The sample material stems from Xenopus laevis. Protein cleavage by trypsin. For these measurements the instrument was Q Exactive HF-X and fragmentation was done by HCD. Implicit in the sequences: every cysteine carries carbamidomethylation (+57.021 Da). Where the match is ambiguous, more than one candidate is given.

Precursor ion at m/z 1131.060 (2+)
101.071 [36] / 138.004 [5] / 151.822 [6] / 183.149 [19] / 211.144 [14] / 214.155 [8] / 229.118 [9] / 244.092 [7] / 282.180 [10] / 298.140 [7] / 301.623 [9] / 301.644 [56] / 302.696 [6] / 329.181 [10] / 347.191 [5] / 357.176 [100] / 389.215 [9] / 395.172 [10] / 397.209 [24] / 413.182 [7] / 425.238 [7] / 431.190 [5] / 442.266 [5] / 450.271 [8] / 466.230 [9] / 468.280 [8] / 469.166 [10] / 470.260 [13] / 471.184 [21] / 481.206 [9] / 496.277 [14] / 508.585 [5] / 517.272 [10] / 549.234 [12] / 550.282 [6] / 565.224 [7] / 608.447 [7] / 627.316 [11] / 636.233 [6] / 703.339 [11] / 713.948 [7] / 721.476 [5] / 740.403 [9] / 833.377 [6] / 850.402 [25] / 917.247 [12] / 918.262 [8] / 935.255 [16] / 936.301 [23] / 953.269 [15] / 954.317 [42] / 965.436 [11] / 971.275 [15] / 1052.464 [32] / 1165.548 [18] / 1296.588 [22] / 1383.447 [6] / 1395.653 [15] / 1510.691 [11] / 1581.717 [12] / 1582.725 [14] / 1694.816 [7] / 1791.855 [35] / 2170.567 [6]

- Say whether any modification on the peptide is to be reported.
  No reportable modification.

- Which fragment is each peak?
  389.22 -> y3 +NQK, 517.27 -> y4 +Q, 703.34 -> y6 +GE, 850.40 -> y7 +F, 965.44 -> y8 +D, 1052.46 -> y9 +S, 1165.55 -> y10 +I, 1296.59 -> y11 +M, 1395.65 -> y12 +V, 1510.69 -> y13 +D, 1581.72 -> y14 +A, 1694.82 -> y15 +I, 1791.86 -> y16 +P, 229.12 -> b2 +ID, 357.18 -> b3 +Q, 470.26 -> b4 +L, 833.38 -> y7-NH3, 550.28 -> b5-NH3, 329.18 -> a3, 442.27 -> a4, 282.18 -> internal-PIA, 397.21 -> internal-PIAD, 496.28 -> internal-PIADV, 627.32 -> internal-PIADVM, 101.07 -> immonium Q, 1582.73 -> y14 13C

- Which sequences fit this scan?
  IDQLPIADVMISDFGEQNQK
Estimated confidence: 0.99
Alternatives: none close

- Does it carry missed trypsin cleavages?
  Count: 0.

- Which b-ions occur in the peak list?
  b2, b3 and b4.

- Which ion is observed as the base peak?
  The signal at m/z 357.176 corresponds to b3, namely the first 3 residues (IDQ), charge 1+.